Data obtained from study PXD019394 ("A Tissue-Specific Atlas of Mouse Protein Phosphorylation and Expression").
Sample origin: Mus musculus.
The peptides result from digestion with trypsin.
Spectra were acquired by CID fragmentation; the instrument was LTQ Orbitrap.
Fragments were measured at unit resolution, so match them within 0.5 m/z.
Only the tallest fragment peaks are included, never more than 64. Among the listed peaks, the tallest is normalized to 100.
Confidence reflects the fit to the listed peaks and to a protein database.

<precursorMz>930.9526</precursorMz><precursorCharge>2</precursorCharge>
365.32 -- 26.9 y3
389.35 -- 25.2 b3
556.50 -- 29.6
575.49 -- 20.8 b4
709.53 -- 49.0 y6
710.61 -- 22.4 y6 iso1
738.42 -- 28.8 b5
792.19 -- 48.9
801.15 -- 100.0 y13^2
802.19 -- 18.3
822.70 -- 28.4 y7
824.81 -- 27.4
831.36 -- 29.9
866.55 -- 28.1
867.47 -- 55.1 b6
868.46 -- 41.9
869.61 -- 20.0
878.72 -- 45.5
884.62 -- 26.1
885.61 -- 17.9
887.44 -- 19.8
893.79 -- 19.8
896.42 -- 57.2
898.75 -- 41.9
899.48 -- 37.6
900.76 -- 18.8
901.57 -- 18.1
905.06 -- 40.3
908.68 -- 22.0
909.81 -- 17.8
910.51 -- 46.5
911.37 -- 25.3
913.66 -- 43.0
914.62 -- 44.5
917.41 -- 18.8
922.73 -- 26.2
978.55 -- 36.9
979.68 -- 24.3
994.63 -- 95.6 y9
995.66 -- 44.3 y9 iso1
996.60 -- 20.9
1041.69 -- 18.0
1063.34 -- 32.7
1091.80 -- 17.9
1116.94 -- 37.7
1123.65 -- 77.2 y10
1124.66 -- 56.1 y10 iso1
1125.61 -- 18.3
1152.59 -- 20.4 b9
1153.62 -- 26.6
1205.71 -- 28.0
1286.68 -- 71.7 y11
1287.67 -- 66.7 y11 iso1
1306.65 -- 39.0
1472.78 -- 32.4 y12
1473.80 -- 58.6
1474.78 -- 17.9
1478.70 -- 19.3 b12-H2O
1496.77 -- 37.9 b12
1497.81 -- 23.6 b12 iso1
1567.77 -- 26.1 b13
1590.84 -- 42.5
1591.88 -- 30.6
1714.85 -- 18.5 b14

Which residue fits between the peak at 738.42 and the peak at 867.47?
Difference 129.05, in line with glutamate (E) (residue mass 129.04).

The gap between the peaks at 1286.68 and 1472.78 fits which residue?
Difference 186.10, in line with tryptophan (W) (residue mass 186.08).

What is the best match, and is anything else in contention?
FLQWYEGDLC[Carbamidomethyl]ALAFK (very high)

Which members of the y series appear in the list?
y3, y6, y7, y9, y10, y11, y12 and y13.

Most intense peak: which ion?
The peak at m/z 801.15 is y13^2: the last 13 residues (QWYEGDLCALAFK), charge 2+.

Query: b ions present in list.
b3, b4, b5, b6, b9, b12, b13 and b14.